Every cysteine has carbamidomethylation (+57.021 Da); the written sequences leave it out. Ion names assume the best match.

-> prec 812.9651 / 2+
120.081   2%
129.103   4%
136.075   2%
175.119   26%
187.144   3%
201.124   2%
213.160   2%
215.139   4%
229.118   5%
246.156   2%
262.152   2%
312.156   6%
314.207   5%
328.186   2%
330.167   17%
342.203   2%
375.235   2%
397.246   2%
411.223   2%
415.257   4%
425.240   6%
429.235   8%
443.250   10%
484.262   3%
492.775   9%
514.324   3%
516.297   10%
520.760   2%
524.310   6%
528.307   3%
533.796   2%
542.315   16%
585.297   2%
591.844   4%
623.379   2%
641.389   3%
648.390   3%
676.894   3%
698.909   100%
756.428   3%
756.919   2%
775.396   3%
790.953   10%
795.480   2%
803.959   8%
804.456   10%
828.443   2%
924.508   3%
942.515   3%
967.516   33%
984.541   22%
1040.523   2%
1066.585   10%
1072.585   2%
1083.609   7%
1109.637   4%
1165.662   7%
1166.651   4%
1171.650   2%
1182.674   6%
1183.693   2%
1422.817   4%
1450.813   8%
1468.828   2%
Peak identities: [(175.119, "y1"), (516.297, "y4"), (984.541, "y8"), (492.775, "y8^2+"), (1083.609, "y9"), (1182.674, "y10"), (591.844, "y10^2+"), (648.390, "y11^2+"), (698.909, "y12^2+"), (756.428, "y13^2+"), (229.118, "b2"), (330.167, "b3"), (443.250, "b4"), (542.315, "b5"), (641.389, "b6"), (1109.637, "b10"), (1450.813, "b13"), (967.516, "y8-NH3"), (484.262, "y8-NH3^2+"), (1066.585, "y9-NH3"), (533.796, "y9-NH3^2+"), (1165.662, "y10-NH3"), (312.156, "b3-H2O"), (425.240, "b4-H2O"), (524.310, "b5-H2O"), (623.379, "b6-H2O"), (201.124, "a2"), (415.257, "a4"), (514.324, "a5"), (1422.817, "a13"), (803.959, "precursor-H2O^2+"), (804.456, "precursor-NH3^2+"), (187.144, "TI-CO internal"), (213.160, "IV internal"), (215.139, "TI internal"), (314.207, "TIV internal"), (397.246, "VVPT internal"), (429.235, "DTIV internal"), (756.919, "y13^2+ 13C"), (1166.651, "y10-NH3 13C"), (1183.693, "y10 13C")]
Best hit: LDTIVVPTNRPMIR
Estimated confidence: confident
Other contenders: n/a
Elemental formula: C71H125N21O20S; Error: +1.6 ppm; Share of listed intensity explained: 87%; Bond coverage: 8 of 13; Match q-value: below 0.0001; Protein match: Protein translocase subunit SecA (secA, Q7N156); Position in protein: 407-420; Organism: Photorhabdus laumondii; Neutral mass: 1623.916 Da; Order taken from the database: P7-R10, P11-I13

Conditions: Sampled organism(s): Photorhabdus laumondii. Protein digestion was performed with trypsin. MS/MS acquired on Q Exactive.